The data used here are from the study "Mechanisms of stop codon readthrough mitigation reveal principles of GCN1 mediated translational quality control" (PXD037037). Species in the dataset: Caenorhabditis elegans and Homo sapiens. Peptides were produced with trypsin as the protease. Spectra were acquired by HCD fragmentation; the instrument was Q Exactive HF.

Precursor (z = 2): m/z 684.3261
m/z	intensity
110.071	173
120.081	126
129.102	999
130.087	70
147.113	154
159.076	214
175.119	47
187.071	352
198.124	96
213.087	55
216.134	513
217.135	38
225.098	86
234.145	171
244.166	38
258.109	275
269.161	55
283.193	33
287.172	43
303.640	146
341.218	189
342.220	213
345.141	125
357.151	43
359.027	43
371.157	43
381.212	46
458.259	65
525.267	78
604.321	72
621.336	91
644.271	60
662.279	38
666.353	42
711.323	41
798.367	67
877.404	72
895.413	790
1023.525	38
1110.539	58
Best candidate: DAASKPSGEGSFSK - 0.99
Mods: none
Formula: C57H90N16O23
Error: +0.9 ppm
Intensity explained: 74%
Cleavages seen: 10 of 13
Protein's organism: Homo sapiens
Neutral mass: 1366.638 Da
Residues the ladder does not order: D1-A2, G8-E9, G10-S11
Peak labels: immonium F at 120.081 | y1-H2O at 129.102 | y1-NH3 at 130.087 | y1 at 147.113 | a2 at 159.076 | b2 at 187.071 | y2-H2O at 216.134 | y2-H2O iso1 at 217.135 | y2 at 234.145 | b3 at 258.109 | int. ASK-H2O at 269.161 | int. ASK at 287.172 | b4 at 345.141 | int. PSGE at 371.157 | y3 at 381.212 | y5 at 525.267 | y7 at 711.323 | y8 at 798.367 | y9-H2O at 877.404 | y9 at 895.413 | y10 at 1023.525 | y11 at 1110.539